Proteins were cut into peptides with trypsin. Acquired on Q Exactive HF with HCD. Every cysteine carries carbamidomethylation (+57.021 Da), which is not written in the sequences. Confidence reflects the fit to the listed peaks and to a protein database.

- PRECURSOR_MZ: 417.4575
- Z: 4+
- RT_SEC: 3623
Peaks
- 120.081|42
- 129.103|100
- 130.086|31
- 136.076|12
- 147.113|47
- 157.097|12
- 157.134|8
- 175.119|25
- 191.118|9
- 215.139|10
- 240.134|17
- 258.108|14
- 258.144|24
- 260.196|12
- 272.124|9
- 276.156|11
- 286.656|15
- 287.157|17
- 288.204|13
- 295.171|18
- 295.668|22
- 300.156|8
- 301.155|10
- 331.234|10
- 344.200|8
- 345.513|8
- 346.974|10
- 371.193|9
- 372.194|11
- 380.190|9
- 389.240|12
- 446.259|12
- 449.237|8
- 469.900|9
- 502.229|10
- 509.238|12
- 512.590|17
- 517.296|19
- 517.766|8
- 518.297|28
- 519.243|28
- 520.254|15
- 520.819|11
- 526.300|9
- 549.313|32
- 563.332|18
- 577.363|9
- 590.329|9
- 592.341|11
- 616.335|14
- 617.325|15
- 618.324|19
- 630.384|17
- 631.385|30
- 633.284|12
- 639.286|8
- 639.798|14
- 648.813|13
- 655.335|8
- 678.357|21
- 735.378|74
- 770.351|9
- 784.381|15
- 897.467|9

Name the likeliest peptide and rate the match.
[Acetyl]-AEKFDHLEEHLEK
P(correct): 99%

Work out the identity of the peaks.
[(129.103, "y1-H2O"), (147.113, "y1"), (120.081, "immonium F"), (130.086, "y1-NH3"), (258.144, "y2-H2O"), (784.381, "y6"), (639.798, "b10++"), (648.813, "y10++"), (389.240, "y3"), (633.284, "b5"), (509.238, "int. HLEE"), (276.156, "y2"), (526.300, "y4"), (770.351, "b6"), (897.467, "y7"), (371.193, "b3"), (380.190, "int. HLE"), (655.335, "y5"), (345.513, "y8+++"), (449.237, "y7++"), (517.766, "y8++")]

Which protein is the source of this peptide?
Mediator of RNA polymerase II transcription subunit 10 (MED10, Q9BTT4), residues 2 to 14.

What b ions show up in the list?
b3, b5, b6 and b10.

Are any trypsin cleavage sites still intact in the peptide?
1; cleavage was missed after K3.